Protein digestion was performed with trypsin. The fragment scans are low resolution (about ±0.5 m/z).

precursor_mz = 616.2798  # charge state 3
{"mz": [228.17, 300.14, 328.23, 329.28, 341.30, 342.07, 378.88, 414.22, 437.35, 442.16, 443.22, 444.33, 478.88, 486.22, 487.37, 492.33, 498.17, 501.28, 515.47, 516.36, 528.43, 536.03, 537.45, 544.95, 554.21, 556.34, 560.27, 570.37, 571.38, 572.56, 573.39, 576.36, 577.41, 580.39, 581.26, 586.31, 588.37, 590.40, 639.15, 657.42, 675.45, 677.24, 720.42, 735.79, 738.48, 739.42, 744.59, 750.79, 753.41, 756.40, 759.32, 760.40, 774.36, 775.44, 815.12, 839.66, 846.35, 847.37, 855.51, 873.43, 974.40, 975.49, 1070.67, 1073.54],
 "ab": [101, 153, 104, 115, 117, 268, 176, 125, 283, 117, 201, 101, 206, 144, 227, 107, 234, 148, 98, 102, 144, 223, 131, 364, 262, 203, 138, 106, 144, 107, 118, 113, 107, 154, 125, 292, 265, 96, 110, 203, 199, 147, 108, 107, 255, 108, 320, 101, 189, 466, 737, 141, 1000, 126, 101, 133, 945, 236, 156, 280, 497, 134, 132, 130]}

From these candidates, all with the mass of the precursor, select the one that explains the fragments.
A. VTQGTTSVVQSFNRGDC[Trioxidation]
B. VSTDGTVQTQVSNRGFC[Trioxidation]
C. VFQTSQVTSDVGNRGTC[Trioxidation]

A = VTQGTTSVVQSFNRGDC[Trioxidation]. Series b and y, matched ions: 16 for A, 1 for B and 4 for C.

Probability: 90%
Annotated peaks: 774.36 [b8]; 846.35 [y7]; 759.32 [y6]; 974.40 [y8]; 756.40 [b8-H2O]; 544.95 [b11++]; 744.59 [b14-H2O++]; 437.35 [b9++]; 873.43 [b9]; 342.07 [y3]; 588.37 [b6]; 847.37 [y7 iso1]; 498.17 [y4]; 487.37 [b5]; 675.45 [b7 or b13++]; 753.41 [b14++]; 378.88 [b8-H2O++]; 855.51 [b9-H2O]; 501.28 [b10++]; 760.40 [y6 iso1]; 975.49 [y8 iso1]; 839.66 [b16++]; 537.45 [y9++]; 1073.54 [y9]; 775.44 [b8 iso1]; 329.28 [b3]; 492.33 [b10-H2O++]; 570.37 [b6-H2O]